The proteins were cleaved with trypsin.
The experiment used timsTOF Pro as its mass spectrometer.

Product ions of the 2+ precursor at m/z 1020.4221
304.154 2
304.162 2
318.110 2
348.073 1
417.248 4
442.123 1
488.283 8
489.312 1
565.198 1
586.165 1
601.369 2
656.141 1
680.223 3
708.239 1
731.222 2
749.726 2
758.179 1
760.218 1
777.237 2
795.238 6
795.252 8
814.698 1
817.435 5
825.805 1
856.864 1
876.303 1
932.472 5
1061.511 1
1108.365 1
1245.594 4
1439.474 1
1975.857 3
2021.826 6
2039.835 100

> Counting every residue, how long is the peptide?
The peptide is 18 residues long.

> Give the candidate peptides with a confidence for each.
1. TSM(+15.99)NDDDPSEDTDIAIER (confidence 0.99)

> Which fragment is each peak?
[(304.162, "y2"), (318.110, "b3-H2O"), (417.248, "y3"), (488.283, "y4"), (565.198, "b5"), (601.369, "y5"), (680.223, "b6"), (777.237, "b7-H2O"), (795.252, "b7"), (817.435, "y7"), (932.472, "y8"), (1061.511, "y9"), (1108.365, "b10"), (1245.594, "y11"), (1439.474, "b13"), (2039.835, "parent")]

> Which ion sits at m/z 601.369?
The ion observed at m/z 601.369 is y5. It represents the last 5 residues (IAIER), charge 1+.

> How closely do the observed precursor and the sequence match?
theoretical_mz=1020.4209; error=+1.1 ppm.